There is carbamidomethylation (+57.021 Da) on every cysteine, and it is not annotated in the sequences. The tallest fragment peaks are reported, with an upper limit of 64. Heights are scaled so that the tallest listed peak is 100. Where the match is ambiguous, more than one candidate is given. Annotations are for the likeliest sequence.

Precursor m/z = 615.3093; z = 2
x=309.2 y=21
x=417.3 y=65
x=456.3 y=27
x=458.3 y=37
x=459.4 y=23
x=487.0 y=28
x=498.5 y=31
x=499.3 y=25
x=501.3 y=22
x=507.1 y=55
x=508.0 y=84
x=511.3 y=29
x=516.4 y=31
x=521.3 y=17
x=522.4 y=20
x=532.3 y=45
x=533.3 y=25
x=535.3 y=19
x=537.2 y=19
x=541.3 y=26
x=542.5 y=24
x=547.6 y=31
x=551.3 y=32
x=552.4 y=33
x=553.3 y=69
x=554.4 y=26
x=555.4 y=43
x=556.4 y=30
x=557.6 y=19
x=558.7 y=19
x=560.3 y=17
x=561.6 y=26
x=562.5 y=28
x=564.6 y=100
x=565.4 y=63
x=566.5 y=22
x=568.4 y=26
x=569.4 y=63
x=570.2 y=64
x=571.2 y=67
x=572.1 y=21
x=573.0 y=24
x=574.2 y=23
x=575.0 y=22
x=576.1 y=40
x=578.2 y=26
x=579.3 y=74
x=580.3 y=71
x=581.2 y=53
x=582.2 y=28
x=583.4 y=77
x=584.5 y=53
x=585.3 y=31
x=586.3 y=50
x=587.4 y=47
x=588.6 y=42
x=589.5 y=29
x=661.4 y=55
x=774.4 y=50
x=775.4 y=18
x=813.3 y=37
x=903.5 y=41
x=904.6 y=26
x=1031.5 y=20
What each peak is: 309.2 (b3-H2O), 417.3 (y3), 456.3 (b4), 516.4 (y8 2+), 532.3 (y4), 541.3 (a5), 551.3 (b5-H2O), 569.4 (b5), 661.4 (y5), 774.4 (y6), 775.4 (y6 isotope), 813.3 (b7), 903.5 (y7), 904.6 (y7 isotope), 1031.5 (y8)
Candidate peptides:
* TPQELEDKNR - high
Formula: C50H84N16O20 | Calculated mass: 1228.6048 Da | Error: -0.6 ppm | Bond coverage: 6 of 9 | Species: Trypanosoma cruzi | Order not fixed by the main ion series: T1-P2, K8-R10

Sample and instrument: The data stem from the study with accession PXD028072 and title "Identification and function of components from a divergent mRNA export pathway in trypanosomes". Source organism: Trypanosoma cruzi Dm28c. Experimental condition: strain: Dm28c; genotype: wild type. Peptides were produced with trypsin as the protease. Instrument used: LTQ Orbitrap XL ETD. Fragments were measured at unit resolution, so match them within 0.5 m/z.